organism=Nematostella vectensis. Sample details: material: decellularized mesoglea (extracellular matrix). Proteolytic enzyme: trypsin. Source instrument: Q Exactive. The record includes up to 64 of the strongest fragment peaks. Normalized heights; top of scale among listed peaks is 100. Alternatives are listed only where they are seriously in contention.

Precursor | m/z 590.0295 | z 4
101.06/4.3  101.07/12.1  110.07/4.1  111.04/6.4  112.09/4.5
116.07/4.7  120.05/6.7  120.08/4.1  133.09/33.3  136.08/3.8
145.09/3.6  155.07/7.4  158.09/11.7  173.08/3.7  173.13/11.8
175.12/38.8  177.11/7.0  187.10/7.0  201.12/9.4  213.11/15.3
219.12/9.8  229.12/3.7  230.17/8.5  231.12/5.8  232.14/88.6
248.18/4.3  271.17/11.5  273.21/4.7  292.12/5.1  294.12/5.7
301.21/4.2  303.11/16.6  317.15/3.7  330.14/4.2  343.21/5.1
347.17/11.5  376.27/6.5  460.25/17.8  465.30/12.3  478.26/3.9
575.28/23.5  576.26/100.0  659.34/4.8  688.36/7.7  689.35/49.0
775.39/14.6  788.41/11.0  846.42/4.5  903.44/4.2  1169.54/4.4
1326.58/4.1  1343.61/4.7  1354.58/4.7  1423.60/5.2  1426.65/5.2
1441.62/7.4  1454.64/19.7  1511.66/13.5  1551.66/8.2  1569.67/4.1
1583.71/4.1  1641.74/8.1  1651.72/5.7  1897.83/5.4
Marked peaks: y1 = 175.12; y2 = 232.14; y3 = 347.17; y4 = 460.25; y5 = 575.28; y6 = 688.36; y7 = 775.39; y8 = 846.42; y9 = 903.44; y13 = 1354.58; y14 = 1441.62; y15 = 1569.67; b1 = 301.21; b3 = 576.26; b4 = 689.35; b5 = 788.41; b10 = 1326.58; b11 = 1454.64; b12 = 1511.66; b16 = 1897.83; y1-NH3 = 158.09; y3-NH3 = 330.14; y14-H2O = 1423.60; y15-H2O = 1551.66; b14-H2O = 1651.72; a1 = 273.21; a11 = 1426.65; internal-SL-CO = 173.13; internal-SL = 201.12; internal-DL = 229.12; Imm-Q = 101.07; Imm-R-NH3 = 112.09; cleaved tag = 230.17
Interpretation: (tmt)-AC(cam)DLVQSGVEQGASLDLDGR + a calcium ion in place of two protons (+37.947 Da) (site open) - probable
From protein: methylmalonate-semialdehyde dehydrogenase (CoA acylating) (NEMVEDRAFT_v1g177644, A7RGP1) | Position in protein: 363-382 | Species: Nematostella vectensis